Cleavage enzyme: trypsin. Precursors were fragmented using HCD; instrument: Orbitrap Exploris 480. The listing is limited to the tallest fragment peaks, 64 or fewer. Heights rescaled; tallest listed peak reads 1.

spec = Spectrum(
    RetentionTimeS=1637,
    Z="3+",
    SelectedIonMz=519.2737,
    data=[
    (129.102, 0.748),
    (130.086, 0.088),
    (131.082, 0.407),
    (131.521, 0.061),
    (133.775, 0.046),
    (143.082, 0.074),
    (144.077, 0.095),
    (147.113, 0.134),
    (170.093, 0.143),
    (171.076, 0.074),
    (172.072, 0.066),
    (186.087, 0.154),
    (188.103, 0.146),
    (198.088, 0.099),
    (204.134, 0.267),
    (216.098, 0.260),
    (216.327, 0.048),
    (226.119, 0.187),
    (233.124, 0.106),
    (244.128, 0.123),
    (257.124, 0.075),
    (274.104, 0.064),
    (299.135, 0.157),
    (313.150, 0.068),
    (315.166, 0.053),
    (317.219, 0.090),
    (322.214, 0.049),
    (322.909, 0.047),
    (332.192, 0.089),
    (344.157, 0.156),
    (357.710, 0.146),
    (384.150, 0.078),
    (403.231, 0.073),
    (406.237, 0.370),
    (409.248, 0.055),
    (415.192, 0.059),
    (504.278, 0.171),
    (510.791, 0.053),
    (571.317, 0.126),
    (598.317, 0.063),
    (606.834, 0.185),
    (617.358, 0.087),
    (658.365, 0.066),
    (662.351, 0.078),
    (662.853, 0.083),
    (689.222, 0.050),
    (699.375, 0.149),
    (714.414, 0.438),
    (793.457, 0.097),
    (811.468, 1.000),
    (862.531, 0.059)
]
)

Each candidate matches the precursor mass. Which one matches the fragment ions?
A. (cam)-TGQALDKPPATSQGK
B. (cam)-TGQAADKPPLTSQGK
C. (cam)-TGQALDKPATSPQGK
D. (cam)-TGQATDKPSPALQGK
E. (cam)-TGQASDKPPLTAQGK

E, peptide (cam)-TGQASDKPPLTAQGK. Counting the matched b and y ions gives 9 for A, 9 for B, 9 for C, 9 for D and 16 for E.

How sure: very likely
Fragment annotation: 811.468 y8; 129.102 y1-18; 714.414 y7; 131.082 a1; 406.237 y8^2; 204.134 y2; 216.098 b2; 606.834 y12^2; 504.278 y5; 344.157 b3; 186.087 internal GQ; 699.375 y14^2; 357.710 y7^2; 188.103 a2; 147.113 y1; 571.317 y11^2; 244.128 y5-17^2; 198.088 b2-18; 793.457 y8-18; 332.192 y3; 130.086 y1-17; 617.358 y6; 662.853 y13-17^2 M+1; 662.351 y13-17^2; 257.124 internal GQA; 403.231 y4; 274.104 internal ASD; 598.317 y12-17^2; 415.192 b4; 409.248 internal PPLT; 315.166 y3-17